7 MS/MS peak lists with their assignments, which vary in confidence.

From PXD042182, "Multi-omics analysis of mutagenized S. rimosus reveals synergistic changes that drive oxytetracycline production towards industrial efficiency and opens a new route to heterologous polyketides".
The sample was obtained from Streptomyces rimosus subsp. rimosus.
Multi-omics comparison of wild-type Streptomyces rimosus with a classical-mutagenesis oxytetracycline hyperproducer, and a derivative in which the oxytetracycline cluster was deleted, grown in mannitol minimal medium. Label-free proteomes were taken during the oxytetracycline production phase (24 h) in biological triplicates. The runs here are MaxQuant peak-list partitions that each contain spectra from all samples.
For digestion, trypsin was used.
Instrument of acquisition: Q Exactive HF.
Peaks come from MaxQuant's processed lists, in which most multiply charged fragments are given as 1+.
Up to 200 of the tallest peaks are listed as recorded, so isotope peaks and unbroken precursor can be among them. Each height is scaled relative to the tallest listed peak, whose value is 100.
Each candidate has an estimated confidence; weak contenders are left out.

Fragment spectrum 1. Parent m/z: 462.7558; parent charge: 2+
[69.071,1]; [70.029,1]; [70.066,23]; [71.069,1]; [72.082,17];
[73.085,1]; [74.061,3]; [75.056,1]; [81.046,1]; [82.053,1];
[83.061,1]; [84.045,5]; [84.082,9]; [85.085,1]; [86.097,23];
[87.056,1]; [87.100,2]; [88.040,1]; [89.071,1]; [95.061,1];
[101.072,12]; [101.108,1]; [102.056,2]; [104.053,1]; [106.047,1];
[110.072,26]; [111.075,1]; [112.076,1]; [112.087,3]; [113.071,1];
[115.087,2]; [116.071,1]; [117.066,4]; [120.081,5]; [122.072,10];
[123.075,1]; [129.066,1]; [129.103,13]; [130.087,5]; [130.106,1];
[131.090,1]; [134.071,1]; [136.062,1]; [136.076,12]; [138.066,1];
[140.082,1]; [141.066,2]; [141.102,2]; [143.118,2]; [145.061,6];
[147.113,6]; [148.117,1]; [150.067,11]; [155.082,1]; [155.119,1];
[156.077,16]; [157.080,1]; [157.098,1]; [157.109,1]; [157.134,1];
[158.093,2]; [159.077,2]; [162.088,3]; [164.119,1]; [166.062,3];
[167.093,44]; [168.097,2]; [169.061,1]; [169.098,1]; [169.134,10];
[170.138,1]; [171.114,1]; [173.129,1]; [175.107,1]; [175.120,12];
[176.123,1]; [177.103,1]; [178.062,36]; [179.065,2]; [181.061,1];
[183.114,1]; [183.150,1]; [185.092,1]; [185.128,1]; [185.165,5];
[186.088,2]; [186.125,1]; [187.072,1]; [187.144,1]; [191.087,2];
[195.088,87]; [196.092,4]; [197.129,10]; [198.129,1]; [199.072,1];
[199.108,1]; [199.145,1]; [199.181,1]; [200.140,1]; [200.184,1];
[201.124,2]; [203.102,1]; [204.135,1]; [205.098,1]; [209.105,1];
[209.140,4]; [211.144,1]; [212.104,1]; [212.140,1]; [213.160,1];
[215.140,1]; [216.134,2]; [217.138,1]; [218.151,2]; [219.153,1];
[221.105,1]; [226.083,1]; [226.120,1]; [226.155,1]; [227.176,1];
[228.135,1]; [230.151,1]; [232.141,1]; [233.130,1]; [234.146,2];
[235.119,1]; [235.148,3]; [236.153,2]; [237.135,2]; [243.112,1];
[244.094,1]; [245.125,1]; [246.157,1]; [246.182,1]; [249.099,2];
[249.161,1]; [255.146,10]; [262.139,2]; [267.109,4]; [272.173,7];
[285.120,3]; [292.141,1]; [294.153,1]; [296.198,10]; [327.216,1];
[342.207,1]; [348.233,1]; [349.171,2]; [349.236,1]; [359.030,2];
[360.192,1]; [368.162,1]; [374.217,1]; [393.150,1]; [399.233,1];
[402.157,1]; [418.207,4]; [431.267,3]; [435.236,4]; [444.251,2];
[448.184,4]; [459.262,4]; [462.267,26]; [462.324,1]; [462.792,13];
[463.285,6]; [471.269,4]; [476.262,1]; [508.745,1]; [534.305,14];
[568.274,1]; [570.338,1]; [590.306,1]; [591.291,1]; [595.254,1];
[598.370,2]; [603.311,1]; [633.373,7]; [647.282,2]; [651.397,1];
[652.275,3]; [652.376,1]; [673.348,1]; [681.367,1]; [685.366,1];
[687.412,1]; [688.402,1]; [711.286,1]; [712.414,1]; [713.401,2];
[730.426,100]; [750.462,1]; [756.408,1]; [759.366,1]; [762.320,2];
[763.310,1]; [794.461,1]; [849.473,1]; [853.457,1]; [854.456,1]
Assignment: no confident match
Precursor neutral mass: 923.497 Da

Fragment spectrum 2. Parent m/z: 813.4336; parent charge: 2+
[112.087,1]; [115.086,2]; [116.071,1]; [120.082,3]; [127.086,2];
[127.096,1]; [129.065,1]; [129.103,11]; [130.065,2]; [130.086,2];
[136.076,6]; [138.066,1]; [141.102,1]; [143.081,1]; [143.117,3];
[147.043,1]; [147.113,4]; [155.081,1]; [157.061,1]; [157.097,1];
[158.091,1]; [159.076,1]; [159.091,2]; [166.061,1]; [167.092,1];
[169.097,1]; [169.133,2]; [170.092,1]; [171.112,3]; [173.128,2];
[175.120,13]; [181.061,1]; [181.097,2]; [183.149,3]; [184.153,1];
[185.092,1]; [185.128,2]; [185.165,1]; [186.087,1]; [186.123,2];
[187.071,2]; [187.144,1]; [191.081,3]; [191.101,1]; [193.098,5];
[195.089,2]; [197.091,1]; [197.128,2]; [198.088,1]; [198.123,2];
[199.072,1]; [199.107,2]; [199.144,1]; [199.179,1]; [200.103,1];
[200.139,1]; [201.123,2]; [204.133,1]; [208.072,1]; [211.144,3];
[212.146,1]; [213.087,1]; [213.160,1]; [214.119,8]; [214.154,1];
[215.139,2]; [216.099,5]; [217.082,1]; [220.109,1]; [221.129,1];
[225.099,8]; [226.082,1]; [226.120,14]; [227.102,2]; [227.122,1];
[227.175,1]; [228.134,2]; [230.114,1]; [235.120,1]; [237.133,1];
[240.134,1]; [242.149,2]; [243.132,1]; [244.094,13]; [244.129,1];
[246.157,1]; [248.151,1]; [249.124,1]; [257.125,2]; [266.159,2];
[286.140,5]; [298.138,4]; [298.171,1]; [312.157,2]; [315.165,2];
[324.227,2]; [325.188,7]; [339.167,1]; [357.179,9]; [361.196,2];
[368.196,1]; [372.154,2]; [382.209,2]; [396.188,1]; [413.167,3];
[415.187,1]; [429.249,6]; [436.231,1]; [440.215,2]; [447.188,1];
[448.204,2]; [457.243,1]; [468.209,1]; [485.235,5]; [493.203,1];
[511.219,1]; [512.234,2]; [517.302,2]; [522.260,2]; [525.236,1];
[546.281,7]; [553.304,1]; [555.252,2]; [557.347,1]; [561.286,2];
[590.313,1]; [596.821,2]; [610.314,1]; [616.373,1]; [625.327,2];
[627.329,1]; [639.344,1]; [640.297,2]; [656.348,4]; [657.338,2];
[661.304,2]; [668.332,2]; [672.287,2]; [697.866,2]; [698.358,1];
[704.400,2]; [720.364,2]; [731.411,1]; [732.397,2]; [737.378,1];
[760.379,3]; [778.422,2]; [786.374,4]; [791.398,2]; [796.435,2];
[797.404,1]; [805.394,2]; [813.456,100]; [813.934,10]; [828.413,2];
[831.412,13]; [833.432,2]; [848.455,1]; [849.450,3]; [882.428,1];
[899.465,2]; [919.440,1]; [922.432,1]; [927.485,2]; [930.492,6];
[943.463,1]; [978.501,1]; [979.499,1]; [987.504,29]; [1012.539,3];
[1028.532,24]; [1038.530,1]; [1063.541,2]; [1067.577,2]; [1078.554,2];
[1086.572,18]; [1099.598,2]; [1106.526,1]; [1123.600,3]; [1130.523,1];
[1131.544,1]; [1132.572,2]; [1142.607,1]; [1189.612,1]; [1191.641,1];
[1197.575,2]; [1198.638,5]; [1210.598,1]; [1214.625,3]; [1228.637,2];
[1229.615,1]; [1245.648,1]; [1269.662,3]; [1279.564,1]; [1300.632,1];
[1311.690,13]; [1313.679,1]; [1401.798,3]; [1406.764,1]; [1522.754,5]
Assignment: unassigned
Precursor neutral mass: 1624.853 Da

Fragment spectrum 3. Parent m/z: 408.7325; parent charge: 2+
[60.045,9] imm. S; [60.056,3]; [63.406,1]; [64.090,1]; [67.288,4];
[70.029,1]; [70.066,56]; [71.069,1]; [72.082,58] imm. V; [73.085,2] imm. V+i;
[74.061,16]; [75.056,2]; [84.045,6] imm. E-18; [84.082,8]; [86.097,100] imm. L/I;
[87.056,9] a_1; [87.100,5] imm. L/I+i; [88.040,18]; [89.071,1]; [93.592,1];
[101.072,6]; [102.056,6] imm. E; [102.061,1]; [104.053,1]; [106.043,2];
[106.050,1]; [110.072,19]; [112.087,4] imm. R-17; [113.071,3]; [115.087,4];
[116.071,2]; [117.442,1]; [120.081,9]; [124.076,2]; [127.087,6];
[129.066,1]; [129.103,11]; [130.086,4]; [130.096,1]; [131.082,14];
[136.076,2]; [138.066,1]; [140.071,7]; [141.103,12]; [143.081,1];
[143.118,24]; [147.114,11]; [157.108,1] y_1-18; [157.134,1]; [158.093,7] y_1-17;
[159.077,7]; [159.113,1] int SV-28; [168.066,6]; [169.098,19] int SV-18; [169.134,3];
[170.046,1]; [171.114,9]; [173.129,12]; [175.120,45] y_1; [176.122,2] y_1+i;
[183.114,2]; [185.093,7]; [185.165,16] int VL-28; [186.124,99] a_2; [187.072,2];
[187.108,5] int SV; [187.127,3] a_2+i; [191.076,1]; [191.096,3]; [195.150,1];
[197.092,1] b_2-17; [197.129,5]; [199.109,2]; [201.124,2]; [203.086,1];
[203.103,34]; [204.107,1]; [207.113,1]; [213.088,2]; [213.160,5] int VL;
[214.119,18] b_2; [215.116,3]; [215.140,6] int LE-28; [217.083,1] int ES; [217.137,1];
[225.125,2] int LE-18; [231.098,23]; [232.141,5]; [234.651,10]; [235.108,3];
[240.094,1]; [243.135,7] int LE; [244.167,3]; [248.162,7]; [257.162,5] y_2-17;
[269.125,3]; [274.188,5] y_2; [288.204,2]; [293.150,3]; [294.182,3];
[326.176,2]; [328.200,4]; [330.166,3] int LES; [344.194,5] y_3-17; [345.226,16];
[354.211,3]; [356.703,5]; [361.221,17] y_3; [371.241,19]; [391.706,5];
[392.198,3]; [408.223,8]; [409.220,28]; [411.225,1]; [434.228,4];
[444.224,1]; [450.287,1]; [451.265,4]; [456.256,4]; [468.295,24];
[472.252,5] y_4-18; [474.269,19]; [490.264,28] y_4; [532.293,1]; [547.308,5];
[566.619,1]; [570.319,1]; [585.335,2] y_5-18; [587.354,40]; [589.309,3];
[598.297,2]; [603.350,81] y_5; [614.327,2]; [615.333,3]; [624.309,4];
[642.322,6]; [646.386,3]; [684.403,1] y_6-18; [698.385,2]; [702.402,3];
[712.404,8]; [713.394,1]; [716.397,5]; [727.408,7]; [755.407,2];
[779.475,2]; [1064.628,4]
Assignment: NVLESVR (0.95)
Molecular formula: C34H61N11O12; Theoretical neutral mass: 815.4501 Da; Precursor neutral mass: 815.450 Da; Order taken from the database: N1-V2

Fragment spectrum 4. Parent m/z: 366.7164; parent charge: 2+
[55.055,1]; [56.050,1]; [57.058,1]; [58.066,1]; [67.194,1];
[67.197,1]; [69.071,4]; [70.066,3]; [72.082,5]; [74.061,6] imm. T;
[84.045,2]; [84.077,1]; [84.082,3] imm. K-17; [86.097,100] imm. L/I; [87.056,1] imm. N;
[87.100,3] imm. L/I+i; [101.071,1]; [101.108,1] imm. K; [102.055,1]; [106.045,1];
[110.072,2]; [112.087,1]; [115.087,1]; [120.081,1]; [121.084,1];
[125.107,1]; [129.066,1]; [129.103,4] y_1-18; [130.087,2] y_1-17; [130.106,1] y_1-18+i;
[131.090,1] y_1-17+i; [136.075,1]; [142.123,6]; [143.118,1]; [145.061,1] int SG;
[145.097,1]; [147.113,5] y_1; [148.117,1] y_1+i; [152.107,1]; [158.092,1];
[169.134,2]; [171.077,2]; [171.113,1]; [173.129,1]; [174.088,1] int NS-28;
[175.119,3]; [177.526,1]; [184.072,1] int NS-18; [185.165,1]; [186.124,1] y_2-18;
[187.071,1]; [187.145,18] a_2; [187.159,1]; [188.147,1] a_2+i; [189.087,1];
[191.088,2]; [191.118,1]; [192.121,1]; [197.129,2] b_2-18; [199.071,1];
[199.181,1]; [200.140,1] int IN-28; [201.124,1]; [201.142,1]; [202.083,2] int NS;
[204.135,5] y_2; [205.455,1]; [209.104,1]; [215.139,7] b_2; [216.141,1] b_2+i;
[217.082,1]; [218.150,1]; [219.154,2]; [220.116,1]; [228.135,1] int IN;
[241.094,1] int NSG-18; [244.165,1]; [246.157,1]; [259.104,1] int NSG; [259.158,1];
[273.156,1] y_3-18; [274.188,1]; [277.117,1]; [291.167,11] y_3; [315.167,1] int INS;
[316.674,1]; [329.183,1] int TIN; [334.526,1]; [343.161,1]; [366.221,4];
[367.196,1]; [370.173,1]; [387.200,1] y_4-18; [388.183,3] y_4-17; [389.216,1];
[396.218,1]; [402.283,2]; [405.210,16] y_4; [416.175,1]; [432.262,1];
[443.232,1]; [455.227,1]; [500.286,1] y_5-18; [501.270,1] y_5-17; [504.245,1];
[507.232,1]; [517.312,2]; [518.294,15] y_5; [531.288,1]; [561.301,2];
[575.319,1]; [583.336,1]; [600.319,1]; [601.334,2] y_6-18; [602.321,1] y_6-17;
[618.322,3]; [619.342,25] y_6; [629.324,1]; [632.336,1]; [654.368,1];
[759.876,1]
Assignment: ITINSGK (0.95)
Molecular formula: C31H57N9O11; Theoretical neutral mass: 731.4178 Da; Precursor neutral mass: 731.418 Da; Order taken from the database: none

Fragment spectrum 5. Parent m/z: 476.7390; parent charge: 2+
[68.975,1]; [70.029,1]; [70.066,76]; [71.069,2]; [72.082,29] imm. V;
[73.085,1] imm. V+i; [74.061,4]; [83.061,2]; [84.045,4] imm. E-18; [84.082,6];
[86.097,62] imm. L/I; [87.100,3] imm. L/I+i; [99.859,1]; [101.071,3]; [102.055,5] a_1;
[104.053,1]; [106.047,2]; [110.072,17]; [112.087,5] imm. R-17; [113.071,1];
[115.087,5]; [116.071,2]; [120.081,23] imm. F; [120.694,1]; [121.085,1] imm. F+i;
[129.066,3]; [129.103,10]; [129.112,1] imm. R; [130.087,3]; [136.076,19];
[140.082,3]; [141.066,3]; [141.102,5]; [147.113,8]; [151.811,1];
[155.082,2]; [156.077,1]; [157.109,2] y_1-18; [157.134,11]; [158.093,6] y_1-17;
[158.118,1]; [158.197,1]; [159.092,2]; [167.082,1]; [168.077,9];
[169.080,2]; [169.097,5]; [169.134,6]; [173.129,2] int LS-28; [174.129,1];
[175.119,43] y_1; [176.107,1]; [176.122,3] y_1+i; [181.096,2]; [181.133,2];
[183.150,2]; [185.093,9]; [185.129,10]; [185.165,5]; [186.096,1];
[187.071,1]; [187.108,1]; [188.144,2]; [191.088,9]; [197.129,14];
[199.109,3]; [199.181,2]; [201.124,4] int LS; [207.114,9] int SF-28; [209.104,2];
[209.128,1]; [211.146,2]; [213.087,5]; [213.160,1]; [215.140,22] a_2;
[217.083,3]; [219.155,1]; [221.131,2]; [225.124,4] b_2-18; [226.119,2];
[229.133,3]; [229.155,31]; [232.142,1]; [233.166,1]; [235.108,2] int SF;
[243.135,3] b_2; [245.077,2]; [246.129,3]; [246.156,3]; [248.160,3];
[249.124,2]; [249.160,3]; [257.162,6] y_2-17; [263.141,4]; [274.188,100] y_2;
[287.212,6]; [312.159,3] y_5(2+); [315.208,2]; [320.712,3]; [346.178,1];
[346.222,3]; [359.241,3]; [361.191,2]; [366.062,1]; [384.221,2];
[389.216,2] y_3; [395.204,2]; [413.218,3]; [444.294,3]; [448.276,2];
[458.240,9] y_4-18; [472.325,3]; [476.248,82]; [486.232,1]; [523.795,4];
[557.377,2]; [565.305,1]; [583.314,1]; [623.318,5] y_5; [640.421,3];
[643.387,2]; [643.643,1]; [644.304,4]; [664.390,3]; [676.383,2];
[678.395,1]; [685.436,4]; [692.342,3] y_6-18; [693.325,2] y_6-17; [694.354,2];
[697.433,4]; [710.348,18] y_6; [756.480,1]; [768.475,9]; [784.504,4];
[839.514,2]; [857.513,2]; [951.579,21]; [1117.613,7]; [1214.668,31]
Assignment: ELSFSDVR (0.65); else none of these (0.35)
Precursor neutral mass: 951.463 Da

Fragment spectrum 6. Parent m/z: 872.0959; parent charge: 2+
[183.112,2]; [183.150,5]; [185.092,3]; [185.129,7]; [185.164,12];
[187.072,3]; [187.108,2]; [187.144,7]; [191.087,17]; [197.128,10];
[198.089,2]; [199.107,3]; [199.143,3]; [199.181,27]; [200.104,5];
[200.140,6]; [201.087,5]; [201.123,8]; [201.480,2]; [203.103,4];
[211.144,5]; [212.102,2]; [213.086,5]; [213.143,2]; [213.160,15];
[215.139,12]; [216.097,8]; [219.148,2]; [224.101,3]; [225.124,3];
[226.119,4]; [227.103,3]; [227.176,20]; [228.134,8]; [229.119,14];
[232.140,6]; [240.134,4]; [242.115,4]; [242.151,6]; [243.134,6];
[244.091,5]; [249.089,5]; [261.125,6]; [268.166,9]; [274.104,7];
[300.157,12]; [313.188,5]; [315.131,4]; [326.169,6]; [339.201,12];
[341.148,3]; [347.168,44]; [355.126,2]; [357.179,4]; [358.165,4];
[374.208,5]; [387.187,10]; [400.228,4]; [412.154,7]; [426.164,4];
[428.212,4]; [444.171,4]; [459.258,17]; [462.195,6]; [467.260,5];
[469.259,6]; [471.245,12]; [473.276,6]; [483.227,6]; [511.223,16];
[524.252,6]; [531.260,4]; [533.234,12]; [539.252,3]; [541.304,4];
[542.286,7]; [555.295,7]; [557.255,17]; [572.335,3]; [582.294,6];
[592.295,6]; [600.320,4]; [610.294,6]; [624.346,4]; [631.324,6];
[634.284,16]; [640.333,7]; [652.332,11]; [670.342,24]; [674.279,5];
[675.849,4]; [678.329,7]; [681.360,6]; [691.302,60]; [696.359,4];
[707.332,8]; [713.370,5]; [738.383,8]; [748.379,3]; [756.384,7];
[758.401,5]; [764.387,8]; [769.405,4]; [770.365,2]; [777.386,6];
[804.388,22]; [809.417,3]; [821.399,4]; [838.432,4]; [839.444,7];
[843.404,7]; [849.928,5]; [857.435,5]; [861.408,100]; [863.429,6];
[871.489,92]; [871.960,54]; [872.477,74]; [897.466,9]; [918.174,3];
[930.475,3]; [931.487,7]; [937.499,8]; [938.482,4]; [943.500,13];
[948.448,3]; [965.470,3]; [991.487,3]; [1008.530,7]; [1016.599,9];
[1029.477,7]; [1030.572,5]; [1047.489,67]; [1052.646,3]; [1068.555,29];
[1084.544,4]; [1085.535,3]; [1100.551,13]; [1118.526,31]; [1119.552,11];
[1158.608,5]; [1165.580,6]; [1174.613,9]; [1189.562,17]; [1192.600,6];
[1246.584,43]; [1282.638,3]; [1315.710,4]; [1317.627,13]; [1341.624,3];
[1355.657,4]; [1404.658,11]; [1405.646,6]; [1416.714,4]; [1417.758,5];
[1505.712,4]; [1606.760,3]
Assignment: no confident match
Precursor neutral mass: 1742.177 Da

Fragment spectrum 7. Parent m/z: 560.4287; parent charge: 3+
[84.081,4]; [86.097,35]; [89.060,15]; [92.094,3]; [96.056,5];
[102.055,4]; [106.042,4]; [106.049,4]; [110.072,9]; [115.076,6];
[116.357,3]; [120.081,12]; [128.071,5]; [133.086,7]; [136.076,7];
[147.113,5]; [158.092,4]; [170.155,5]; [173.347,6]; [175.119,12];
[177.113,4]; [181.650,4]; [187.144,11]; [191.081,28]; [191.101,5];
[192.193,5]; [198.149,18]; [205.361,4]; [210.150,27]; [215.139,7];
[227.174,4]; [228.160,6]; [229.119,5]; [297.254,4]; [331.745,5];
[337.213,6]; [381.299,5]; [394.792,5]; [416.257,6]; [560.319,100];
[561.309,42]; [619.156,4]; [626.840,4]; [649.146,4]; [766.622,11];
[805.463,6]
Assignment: none found
Precursor neutral mass: 1678.264 Da